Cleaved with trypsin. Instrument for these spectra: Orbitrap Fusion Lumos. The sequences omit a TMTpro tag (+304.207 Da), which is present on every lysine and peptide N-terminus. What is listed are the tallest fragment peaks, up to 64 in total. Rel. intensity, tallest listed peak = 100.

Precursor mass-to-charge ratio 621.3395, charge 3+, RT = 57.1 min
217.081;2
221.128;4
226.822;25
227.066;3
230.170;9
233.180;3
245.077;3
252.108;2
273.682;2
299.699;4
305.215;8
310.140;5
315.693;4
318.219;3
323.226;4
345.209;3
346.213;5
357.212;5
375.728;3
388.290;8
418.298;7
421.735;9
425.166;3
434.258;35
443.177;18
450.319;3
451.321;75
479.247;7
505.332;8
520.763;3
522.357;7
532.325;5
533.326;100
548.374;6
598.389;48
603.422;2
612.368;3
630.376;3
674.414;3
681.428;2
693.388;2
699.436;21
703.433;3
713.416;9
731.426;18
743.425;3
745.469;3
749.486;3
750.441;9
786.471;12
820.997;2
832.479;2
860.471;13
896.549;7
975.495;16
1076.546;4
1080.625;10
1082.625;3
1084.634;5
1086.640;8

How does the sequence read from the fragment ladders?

Given a precursor m/z of 621.3395 and a charge of 3+, the neutral mass equals 1860.997 Da.

y series, reading in from the C-terminus, initial value water plus a proton (19.018):
y1 451.321: +432.303 = K(+304.21)
y2 598.389: +147.068 = F
y3 699.436: +101.047 = T
y4 786.471: +87.035 = S
Gap between the last y ion and the whole peptide (MH+): 1075.53 = a gap (residues unknown)

The b-ion series, read from the N-terminus, with a start of 1.007 (one proton):
b1 434.258: +433.251 = E with the terminal +304.21
b2 533.326: +99.068 = V
b3 630.376: +97.050 = P
b4 731.426: +101.050 = T
b5 860.471: +129.045 = E
b6 975.495: +115.024 = D
b7 1076.546: +101.051 = T

Result: EVPTEDTSTFK, 1860.997 Da (calculated).

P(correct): 99%
Fragment annotation: 451.321 = y1; 598.389 = y2; 299.699 = y2(2+); 699.436 = y3; 786.471 = y4; 434.258 = b1; 533.326 = b2; 630.376 = b3; 731.426 = b4; 860.471 = b5; 975.495 = b6; 1076.546 = b7; 681.428 = y3-18; 612.368 = b3-18; 713.416 = b4-18; 505.332 = a2; 703.433 = a4; 832.479 = a5; 217.081 = internal-DT; 227.066 = internal-ED-18; 245.077 = internal-ED; 443.177 = internal-PTED; 305.215 = intact tag